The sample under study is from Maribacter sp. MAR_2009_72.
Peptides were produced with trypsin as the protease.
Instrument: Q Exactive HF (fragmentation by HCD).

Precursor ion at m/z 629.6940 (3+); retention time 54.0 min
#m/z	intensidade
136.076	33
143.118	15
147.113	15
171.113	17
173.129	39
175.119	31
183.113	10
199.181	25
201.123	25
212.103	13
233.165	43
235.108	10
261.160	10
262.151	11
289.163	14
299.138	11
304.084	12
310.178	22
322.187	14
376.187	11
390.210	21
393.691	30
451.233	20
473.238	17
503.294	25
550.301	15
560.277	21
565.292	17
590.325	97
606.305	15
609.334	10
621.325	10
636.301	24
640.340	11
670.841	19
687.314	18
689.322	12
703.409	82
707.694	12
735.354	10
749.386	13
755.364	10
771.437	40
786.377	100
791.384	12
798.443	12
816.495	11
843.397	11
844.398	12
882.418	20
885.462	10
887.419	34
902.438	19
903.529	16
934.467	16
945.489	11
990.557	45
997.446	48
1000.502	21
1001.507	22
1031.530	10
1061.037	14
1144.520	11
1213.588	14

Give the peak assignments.
ion	m/z
y1+ +R	175.12
y2+ +S	262.15
y3+ +Q	390.21
y4+ +L	503.29
y5+ +S	590.33
y6+ +L	703.41
y7+ +L	816.50
y8+ +S	903.53
y9+ +S	990.56
b7+	798.44

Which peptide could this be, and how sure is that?
VKNNLQTVSSLLSLQSR - 99%
Probable co-eluting peptide: AIHEVPPHFTPNIENAIYYYK/4 at m/z 629.82, with y1+ 147.11, y2+ 310.18, b3+ 322.19, b4+ 451.23, y3+ 473.24, b5+ 550.30, y4+ 636.30, y5+ 749.39, y7+ 934.47